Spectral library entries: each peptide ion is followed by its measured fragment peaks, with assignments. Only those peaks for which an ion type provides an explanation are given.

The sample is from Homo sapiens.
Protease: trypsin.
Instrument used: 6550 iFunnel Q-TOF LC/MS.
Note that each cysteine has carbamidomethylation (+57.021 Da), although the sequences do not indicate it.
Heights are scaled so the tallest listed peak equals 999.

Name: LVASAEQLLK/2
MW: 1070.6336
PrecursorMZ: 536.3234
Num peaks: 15
147.1116 175 y1
159.0745 55 internal AS
185.1641 656 a2
213.1585 981 b2
258.1441 59 internal VAS
284.1966 237 b3
424.2601 89 b5-H2O
430.2405 101 y8²⁺
442.2732 51 b5
527.3182 57 parent-H2O²⁺
630.3806 64 y5
701.4116 101 y6
788.4462 171 y7
859.4855 999 y8
925.5152 59 b9
Reliability: very high, 99%

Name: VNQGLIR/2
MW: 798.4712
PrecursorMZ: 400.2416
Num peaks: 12
101.0704 709 Imm-Q
197.0907 370 b2-NH3
214.1179 840 b2
288.1981 111 y2
293.6863 318 y5²⁺
325.1483 223 b3-NH3
342.1745 327 b3
350.7041 429 y6²⁺
391.7290 429 parent-NH3²⁺
458.3052 999 y4
586.3621 569 y5
700.4076 562 y6
Reliability: high, 95%